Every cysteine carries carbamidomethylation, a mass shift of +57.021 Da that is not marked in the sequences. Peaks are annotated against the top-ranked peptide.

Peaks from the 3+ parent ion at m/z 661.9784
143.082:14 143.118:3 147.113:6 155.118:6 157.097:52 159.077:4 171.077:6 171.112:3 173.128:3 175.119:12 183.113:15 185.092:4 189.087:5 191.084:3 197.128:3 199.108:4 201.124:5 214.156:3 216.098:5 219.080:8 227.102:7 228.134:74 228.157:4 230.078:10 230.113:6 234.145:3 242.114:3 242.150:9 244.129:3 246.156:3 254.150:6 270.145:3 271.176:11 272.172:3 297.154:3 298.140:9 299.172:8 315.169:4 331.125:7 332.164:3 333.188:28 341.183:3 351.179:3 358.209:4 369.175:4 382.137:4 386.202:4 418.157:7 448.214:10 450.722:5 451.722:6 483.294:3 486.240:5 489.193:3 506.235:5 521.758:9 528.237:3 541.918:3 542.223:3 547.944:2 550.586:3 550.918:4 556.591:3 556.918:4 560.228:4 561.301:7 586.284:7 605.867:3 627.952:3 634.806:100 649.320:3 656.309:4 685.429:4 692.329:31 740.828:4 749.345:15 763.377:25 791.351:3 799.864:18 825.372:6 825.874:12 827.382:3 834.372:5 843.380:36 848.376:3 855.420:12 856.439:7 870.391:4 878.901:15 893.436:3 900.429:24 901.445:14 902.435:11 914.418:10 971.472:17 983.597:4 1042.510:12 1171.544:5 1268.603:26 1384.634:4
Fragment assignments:
m/z 175.119: y1 +R
m/z 246.156: y2 +A
m/z 333.188: y3 +S
m/z 448.214: y4 +D
m/z 561.301: y5 +L
m/z 763.377: y7 +AM
m/z 900.429: y8 +H
m/z 450.722: y8 2+
m/z 971.472: y9 +A
m/z 486.240: y9 2+
m/z 1042.510: y10 +A
m/z 521.758: y10 2+
m/z 1171.544: y11 +E
m/z 586.284: y11 2+
m/z 1268.603: y12 +P
m/z 634.806: y12 2+
m/z 749.345: y14 2+ +ND
m/z 799.864: y15 2+ +T
m/z 843.380: y16 2+ +S
m/z 878.901: y17 2+ +A
m/z 914.418: y18 2+ +A
m/z 157.097: b2 +GV
m/z 228.134: b3 +A
m/z 299.172: b4 +A
m/z 386.202: b5 +S
m/z 216.098: y4-NH3 2+
m/z 740.828: y14-NH3 2+
m/z 791.351: y15-NH3 2+
m/z 834.372: y16-H2O 2+
m/z 870.391: y17-NH3 2+
m/z 271.176: a4
m/z 358.209: a5
m/z 143.082: internal AA
m/z 143.118: internal VA-CO
m/z 159.077: internal AS
m/z 171.077: internal ST-H2O
m/z 171.112: internal VA
m/z 189.087: internal ST
m/z 199.108: internal PE-CO
m/z 227.102: internal PE
m/z 230.078: internal ND
m/z 230.113: internal AAS
m/z 242.150: internal VAA
m/z 298.140: internal PEA
m/z 331.125: internal TND
m/z 351.179: internal AAHA
m/z 369.175: internal PEAA
m/z 418.157: internal STND
m/z 506.235: internal PEAAH
Possible peptides: {"GVAASTNDPEAAHAMLDSAR": "99%"}
Chemical formula: C80H130N26O31S
Theoretical neutral mass: 1982.9116 Da
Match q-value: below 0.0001
Precursor neutral mass: 1982.913 Da

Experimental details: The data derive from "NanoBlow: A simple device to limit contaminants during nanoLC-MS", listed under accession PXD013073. Taxon: Mus musculus. The digestion used trypsin. MS/MS on Q Exactive, fragmentation by HCD.